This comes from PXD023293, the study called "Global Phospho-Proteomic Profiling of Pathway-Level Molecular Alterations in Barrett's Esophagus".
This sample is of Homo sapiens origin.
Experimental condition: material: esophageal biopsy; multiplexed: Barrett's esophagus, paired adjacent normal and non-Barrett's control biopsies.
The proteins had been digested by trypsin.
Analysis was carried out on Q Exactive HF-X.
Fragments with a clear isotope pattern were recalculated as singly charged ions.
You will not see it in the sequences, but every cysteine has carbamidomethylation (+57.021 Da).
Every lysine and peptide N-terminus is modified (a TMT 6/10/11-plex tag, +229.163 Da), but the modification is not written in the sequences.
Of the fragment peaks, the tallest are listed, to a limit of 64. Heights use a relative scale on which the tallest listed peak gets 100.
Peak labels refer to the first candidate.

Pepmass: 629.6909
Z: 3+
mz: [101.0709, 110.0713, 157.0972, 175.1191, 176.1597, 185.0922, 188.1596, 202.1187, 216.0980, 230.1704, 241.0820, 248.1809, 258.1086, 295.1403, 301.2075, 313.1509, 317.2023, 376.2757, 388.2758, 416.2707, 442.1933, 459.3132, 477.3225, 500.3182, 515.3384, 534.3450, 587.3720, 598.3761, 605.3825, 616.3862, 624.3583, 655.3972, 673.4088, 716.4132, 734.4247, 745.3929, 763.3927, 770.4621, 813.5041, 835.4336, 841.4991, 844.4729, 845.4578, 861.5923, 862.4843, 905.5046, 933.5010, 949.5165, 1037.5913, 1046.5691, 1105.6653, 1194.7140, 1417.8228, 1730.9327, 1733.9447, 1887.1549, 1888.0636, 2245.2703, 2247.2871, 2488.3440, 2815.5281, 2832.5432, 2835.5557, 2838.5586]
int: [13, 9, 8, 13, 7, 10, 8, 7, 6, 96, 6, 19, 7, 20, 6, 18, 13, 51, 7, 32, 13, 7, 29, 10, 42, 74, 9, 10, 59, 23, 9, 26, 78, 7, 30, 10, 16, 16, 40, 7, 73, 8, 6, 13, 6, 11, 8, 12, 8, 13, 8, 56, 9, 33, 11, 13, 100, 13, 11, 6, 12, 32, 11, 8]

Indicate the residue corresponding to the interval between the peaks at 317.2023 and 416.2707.
The difference is 99.0684, which corresponds to valine (V), residue mass 99.0684.

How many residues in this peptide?
Number of residues: 15.

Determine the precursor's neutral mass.
1886.051 Da. Working: subtract the proton mass 1.00728 from the m/z, then multiply by 3.

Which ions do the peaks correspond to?
376.2757 y1
477.3225 y2
534.3450 y3
605.3825 y4
734.4247 y5
862.4843 y6
949.5165 y7
1046.5691 y8
317.2023 b1
416.2707 b2
515.3384 b3
616.3862 b4
673.4088 b5
770.4621 b6
841.4991 b7
459.3132 y2-H2O
587.3720 y4-H2O
716.4132 y5-H2O
844.4729 y6-H2O
845.4578 y6-NH3
598.3761 b4-H2O
655.3972 b5-H2O
388.2758 a2
813.5041 a7
157.0972 PS-CO internal
185.0922 PS internal
216.0980 SQ internal
258.1086 QE internal
295.1403 PSQ-H2O internal
313.1509 PSQ internal
442.1933 PSQE internal
101.0709 imm Q
230.1704 cleaved tag

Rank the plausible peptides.
SVVTGPAPSQEAGTK - 99%